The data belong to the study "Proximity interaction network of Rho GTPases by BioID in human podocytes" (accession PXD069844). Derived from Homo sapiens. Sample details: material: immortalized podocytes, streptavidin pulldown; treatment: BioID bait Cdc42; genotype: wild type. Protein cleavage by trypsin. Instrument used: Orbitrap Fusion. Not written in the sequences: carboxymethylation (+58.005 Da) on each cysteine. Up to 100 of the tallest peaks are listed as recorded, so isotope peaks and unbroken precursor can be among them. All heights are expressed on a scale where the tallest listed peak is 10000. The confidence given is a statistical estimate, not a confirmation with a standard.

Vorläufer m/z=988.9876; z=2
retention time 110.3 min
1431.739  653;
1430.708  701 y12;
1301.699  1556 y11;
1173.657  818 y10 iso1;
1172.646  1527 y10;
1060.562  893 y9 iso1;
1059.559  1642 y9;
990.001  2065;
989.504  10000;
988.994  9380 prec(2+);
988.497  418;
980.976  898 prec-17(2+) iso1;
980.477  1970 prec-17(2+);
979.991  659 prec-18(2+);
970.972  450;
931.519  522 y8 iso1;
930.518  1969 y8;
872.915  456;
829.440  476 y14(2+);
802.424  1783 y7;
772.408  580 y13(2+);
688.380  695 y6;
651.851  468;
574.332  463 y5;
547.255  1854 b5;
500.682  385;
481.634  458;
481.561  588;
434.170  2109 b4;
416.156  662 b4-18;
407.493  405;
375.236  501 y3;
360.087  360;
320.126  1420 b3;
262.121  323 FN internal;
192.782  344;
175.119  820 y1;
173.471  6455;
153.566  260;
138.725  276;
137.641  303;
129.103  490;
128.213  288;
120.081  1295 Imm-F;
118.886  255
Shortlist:
#1 (+27.99)-SGFNLEELEKNNAQSIR: 85%
#2 none of these: 15%
PTMs: formylation on the N-terminus
Elemental formula: C83H133N25O31
Mass error: +0.4 ppm
Matched intensity: 58%
Cleavages seen: 12 of 16
Protein: Guanine nucleotide-binding protein-like 3 (GNL3, Q9BVP2)
Protein positions: 425-441
Observed mass: 1975.961 Da